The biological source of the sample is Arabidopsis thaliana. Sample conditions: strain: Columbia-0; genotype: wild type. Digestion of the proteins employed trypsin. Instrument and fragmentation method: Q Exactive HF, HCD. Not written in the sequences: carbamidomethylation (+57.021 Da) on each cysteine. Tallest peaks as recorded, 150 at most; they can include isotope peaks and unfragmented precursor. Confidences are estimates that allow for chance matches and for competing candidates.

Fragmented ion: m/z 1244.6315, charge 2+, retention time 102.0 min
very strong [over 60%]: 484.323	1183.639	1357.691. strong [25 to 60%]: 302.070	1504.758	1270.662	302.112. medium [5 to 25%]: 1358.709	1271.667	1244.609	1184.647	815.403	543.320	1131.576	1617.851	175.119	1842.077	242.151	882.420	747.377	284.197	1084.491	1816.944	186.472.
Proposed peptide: GLIQSDQELFSSPDASDTLPLVR
Confidence: 90%
Precursor mass error: -0.3 ppm
Intensity explained: 66%
Bonds covered: 8 of 22
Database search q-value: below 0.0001
Measured neutral mass: 2487.248 Da
Peak assignments:
ion	m/z
y4	484.323
y11	1183.639
y13	1357.691
y14	1504.758
y12	1270.662
y12 13C	1271.667
y11 13C	1184.647
b10	1131.576
y15	1617.851
y1	175.119
int(IQ)	242.151
b3	284.197